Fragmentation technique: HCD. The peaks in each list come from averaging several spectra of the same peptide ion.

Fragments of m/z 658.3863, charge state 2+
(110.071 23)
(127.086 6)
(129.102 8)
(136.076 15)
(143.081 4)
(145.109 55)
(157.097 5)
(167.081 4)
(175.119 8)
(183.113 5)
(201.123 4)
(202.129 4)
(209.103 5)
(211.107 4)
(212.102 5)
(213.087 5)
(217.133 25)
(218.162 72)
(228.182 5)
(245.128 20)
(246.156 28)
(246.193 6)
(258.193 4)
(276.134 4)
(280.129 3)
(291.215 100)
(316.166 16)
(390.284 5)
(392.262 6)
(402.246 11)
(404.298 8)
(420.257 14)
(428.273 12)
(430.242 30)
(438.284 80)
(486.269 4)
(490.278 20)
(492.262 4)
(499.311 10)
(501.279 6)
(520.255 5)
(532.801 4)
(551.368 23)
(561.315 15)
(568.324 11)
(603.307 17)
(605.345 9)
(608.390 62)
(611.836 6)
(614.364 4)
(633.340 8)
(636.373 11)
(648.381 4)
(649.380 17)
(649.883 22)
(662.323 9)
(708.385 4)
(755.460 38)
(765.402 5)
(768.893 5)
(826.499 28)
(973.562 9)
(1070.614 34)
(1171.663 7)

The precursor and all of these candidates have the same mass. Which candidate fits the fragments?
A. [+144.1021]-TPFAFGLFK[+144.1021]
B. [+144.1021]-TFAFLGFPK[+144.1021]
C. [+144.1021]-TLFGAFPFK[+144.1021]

Option A, [+144.1021]-TPFAFGLFK[+144.1021].

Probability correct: 0.99
Assignments:
145.11,intact tag
217.13,int. PF-28
218.16,a1
245.13,int. PF
246.16,b1
276.13,int. AFG
291.22,y1
316.17,int. PFA
438.28,y2
490.28,b3
520.26,int. PFAFG
551.37,y3
561.32,b4
608.39,y4
633.34,int. PFAFGL
649.38,precursor-18^2+
649.88,precursor-18^2+ isotope
708.39,b5
755.46,y5
765.40,b6
826.50,y6
973.56,y7
1070.61,y8